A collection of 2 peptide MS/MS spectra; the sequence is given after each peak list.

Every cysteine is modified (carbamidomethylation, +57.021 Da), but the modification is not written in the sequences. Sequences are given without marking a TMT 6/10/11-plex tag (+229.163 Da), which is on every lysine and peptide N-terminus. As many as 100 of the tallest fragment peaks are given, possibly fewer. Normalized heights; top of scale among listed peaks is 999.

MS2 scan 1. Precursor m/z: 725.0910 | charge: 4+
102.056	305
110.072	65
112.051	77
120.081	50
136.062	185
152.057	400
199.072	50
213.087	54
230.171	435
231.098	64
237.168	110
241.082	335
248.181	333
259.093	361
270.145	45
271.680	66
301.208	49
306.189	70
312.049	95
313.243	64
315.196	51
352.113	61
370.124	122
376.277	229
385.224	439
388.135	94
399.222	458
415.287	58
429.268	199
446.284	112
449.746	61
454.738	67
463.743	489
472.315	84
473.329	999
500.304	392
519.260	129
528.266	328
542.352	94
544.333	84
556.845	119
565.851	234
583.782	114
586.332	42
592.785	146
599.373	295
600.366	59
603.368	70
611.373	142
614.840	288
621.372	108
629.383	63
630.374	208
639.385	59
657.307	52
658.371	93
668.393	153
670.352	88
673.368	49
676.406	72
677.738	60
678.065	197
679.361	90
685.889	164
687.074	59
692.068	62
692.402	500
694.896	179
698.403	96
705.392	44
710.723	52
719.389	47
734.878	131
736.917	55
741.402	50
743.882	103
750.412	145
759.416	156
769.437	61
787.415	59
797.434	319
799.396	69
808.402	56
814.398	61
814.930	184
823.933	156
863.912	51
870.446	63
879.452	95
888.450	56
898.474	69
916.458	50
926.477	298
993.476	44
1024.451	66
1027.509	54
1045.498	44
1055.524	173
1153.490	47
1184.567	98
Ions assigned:
  376.277 y1+
  473.329 y2+
  237.168 y2++
  814.398 y5+
  586.332 y6++
  614.840 y7++
  679.361 y8++
  743.882 y9++
  808.402 y10++
  301.208 b1+
  429.268 b2+
  500.304 b3+
  599.373 b4+
  1024.451 b7+
  1153.490 b8+
  542.352 y3-H3PO4+
  271.680 y3-H3PO4++
  629.383 y4-H3PO4+
  315.196 y4-H3PO4++
  565.851 y7-H3PO4++
  630.374 y8-H3PO4++
  670.352 y8-H2O++
  694.896 y9-H3PO4++
  734.878 y9-H2O++
  759.416 y10-H3PO4++
  799.396 y10-H2O++
  823.933 y11-H3PO4++
  863.912 y11-H2O++
  668.393 b5-H3PO4+
  797.434 b6-H3PO4+
  926.477 b7-H3PO4+
  1055.524 b8-H3PO4+
  1184.567 b9-H3PO4+
  370.124 internal EEE-H2O
  388.135 internal EEE
  544.333 internal EGK
  673.368 internal EEGK
  102.056 imm. E
  230.171 cleaved tag
  600.366 b4+ 13C
Suggested sequence: AQAVS[Phospho]EEEEEEEGKSSS[Phospho]PK [fairly confident, 95%]
PTMs: phosphorylation on S5 and phosphorylation on S17 | Elemental formula: C106[13C]12H194N25[15N]3O51P2 | Precursor mass error: +3.9 ppm | Taxon: Homo sapiens

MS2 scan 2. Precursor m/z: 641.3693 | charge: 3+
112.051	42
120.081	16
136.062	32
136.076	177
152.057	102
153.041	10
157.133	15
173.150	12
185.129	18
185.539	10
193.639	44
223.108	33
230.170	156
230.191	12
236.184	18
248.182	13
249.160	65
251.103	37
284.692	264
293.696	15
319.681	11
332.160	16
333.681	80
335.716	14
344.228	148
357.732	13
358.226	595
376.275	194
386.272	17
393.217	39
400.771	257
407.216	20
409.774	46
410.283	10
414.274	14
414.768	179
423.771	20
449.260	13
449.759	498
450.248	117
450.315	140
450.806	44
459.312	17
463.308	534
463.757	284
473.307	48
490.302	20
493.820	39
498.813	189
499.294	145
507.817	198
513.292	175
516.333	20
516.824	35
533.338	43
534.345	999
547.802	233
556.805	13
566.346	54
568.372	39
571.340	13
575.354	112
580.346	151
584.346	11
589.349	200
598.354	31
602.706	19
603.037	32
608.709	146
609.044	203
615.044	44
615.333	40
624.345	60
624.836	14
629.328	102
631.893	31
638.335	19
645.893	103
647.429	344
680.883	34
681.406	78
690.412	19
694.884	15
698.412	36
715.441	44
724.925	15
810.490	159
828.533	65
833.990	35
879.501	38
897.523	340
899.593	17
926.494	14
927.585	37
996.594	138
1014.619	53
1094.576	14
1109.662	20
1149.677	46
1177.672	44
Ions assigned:
  376.275 y1+
  463.308 y2+
  534.345 y3+
  647.429 y4+
  810.490 y5+
  897.523 y6+
  996.594 y7+
  386.272 b1+
  193.639 b1++
  333.681 b3++
  407.216 b4++
  463.757 b5++
  513.292 b6++
  556.805 b7++
  638.335 b8++
  694.884 b9++
  516.333 y3-H2O+
  568.372 b3-H3PO4+
  284.692 b3-H3PO4++
  715.441 b4-H3PO4+
  358.226 b4-H3PO4++
  828.533 b5-H3PO4+
  414.768 b5-H3PO4++
  507.817 b7-H3PO4++
  547.802 b7-H2O++
  589.349 b8-H3PO4++
  629.328 b8-H2O++
  645.893 b9-H3PO4++
  681.406 b10-H3PO4++
  724.925 b11-H3PO4++
  608.709 parent-H3PO4+++
  157.133 internal IA-CO
  185.129 internal IA
  223.108 internal SY-CO
  251.103 internal SY
  120.081 imm. F
  136.076 imm. Y
  230.170 cleaved tag
  609.044 parent-H3PO4+++ 13C
Suggested sequence: RLS[Phospho]FLVSYIASK [confident, 99%]
PTMs: phosphorylation on S3 | Elemental formula: C81[13C]8H147N18[15N]2O24P | Precursor mass error: +0.9 ppm | Taxon: Homo sapiens

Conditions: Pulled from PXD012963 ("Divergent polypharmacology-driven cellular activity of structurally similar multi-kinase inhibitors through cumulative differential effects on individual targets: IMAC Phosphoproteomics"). Species sampled: Homo sapiens. H1155 cells treated 3 h with 1 µM drug or DMSO; TMT 6-plex labelling, basic pH reversed-phase fractionation into 12 fractions, IMAC phosphopeptide enrichment; nano C18 LC, 120 min gradient, Q Exactive Plus data-dependent MS/MS. Conditions of this sample: strain: NCI-H1155; material: cells; health: lung cancer cell line; dose: 1 µM; time: 3 h; extract: IMAC phosphopeptide enrichment; tmt channels: DMSO vehicle, foretinib, cabozantinib (duplicates each).